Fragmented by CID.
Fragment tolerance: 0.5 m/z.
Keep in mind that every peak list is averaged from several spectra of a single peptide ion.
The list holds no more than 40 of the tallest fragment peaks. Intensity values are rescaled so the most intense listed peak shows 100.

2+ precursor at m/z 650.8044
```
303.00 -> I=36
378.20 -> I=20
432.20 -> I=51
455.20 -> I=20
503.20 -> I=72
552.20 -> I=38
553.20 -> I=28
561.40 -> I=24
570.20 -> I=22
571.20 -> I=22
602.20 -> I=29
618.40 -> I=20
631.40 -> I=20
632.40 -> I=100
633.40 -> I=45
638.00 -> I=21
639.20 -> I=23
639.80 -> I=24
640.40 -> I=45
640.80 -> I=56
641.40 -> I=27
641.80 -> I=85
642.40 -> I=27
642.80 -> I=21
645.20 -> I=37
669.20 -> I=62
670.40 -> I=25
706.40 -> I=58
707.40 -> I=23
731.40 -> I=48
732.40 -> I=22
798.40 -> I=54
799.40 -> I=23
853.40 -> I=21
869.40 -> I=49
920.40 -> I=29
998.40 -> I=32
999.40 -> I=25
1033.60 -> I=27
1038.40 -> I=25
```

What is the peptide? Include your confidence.
E(pyro)LESEVEAEQR (prob. 0.99)

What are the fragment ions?
y5 632.40, p-H2O 2+ 641.80, y4 503.20, b6 669.20, b7 798.40, y3 432.20, b8 869.40, y6 731.40, y5 13C 633.40, b5-H2O 552.20, b9 998.40, b9 13C 999.40, b7 13C 799.40, b5 570.20, y6 13C 732.40